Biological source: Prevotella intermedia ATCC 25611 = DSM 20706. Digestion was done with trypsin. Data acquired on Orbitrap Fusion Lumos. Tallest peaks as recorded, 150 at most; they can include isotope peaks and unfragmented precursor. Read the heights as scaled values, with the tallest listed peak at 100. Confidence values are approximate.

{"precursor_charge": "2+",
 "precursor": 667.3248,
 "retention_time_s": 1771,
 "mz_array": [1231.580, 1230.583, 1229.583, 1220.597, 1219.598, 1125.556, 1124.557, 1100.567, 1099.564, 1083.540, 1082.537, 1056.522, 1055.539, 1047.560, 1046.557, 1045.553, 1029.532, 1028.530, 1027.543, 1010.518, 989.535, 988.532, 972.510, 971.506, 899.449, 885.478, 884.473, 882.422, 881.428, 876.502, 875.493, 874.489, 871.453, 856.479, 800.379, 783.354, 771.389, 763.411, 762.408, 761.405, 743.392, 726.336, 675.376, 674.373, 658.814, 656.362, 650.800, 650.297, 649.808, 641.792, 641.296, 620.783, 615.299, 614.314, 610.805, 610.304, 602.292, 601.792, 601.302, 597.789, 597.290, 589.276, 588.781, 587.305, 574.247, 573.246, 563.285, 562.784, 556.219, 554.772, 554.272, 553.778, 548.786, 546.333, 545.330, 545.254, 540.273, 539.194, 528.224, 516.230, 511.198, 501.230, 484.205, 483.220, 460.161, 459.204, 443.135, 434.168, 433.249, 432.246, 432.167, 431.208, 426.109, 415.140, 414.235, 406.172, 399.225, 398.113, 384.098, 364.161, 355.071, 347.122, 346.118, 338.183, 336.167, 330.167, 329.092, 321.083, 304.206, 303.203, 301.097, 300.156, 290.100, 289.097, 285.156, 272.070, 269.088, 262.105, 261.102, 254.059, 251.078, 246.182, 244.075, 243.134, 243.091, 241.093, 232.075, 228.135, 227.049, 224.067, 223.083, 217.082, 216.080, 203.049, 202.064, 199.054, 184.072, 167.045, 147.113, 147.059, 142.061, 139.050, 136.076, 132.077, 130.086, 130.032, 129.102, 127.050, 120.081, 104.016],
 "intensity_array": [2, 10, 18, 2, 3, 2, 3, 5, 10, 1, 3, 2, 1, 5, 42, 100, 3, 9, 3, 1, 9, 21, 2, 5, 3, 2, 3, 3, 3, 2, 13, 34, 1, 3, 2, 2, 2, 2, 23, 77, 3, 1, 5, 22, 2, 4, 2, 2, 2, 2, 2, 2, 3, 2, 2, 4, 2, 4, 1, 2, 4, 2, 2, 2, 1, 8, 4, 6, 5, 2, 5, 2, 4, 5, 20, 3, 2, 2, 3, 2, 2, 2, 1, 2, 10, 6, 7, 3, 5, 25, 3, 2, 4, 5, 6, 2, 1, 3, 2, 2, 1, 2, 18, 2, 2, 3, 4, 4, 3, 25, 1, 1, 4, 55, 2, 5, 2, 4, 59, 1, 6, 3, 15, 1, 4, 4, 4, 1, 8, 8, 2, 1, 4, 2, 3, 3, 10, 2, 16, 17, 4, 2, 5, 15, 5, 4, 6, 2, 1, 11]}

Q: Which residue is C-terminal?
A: Lysine [K].

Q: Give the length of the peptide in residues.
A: Its length is 12 residues.

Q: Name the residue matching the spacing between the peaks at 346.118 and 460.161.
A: A difference of 114.043 is observed; it matches asparagine (N), residue mass 114.043.

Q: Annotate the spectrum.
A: y1 (147.113) | y2 (246.182) | y3 (303.203) | y4 (432.246) | y5 (545.330) | y6 (674.373) | y7 (761.405) | y8 (874.489) | y9 (988.532) | y10 (1045.553) | y11 (1219.598) | y11(2+) (610.304) | b2 (289.097) | b3 (346.118) | b4 (460.161) | b5 (573.246) | y1-H2O (129.102) | y1-NH3 (130.086) | y4-H2O (414.235) | y6-H2O (656.362) | y7-H2O (743.392) | y8-H2O (856.479) | y9-NH3 (971.506) | y10-H2O (1027.543) | y10-NH3 (1028.530) | y11-H2O(2+) (601.302) | y11-NH3(2+) (601.792) | b2-NH3 (272.070) | b3-NH3 (329.092) | b4-NH3 (443.135) | b5-NH3 (556.219) | a2 (261.102) | a4 (432.167) | a5 (545.254) | parent-NH3(2+) (658.814) | internal SE (217.082) | internal NL (228.135) | internal C[Propionamide]G (232.075) | internal EI (243.134) | internal GNL (285.156) | internal IEG (300.156) | internal LSE (330.167) | internal IEGV (399.225) | internal C[Propionamide]GNL (459.204) | a2 13C (262.105) | b2 13C (290.100) | y3 13C (304.206) | b3 13C (347.122) | y4 13C (433.249) | y5 13C (546.333) | b5 13C (574.247) | y11-NH3(2+) 13C (602.292) | y11(2+) 13C (610.805) | y6 13C (675.376) | y7 13C (762.408) | y7 13C2 (763.411) | y8 13C (875.493) | y8 13C2 (876.502) | y9-NH3 13C (972.510) | y9 13C (989.535) | y10-NH3 13C (1029.532) | y10 13C (1046.557) | y10 13C2 (1047.560) | y11 13C (1220.597)

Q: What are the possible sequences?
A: NC[Propionamide]GNLSEIEGVK
Confidence: fairly high
Not ruled out: -

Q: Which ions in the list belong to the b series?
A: b2, b3, b4 and b5.

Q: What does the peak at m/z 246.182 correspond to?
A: The signal at m/z 246.182 corresponds to y2, namely the last 2 residues (VK), charge 1+.

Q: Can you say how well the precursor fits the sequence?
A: Taking 667.3245 as the calculated m/z, the error equals +0.5 ppm.